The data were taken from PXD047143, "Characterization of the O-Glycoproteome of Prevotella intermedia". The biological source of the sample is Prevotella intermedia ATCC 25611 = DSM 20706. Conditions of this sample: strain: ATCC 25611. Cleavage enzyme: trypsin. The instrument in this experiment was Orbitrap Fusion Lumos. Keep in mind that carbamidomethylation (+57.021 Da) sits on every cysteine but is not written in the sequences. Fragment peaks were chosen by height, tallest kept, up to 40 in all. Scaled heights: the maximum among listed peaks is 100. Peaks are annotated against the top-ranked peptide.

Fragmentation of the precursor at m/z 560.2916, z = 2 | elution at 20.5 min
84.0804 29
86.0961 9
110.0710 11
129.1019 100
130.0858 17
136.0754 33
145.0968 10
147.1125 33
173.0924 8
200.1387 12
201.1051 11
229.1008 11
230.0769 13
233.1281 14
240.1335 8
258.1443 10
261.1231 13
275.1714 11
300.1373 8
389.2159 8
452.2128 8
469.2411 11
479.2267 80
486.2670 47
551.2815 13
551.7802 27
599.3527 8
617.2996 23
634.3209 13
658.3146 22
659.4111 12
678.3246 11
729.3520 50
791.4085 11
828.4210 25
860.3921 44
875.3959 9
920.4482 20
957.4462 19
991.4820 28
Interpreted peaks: K-NH3 immonium = 84.08, L/I immonium = 86.10, y1-H2O = 129.10, y1-NH3 = 130.09, Y immonium = 136.08, y1 = 147.11, y2-NH3 = 258.14, b4(2+) = 261.12, y2 = 275.17, y3 = 389.22, y4-NH3 = 469.24, y4 = 486.27, p-H2O(2+) = 551.28, p-NH3(2+) = 551.78, y5 = 599.35, b5-NH3 = 617.30, b5 = 634.32, y7 = 828.42, y8 = 991.48
Proposed peptide: KYDNLPNQK
Estimated confidence: high, 99%
PTMs: none
Mass error: -3.0 ppm
Measured neutral mass: 1118.569 Da
Residues whose order the peaks leave open: D3-N4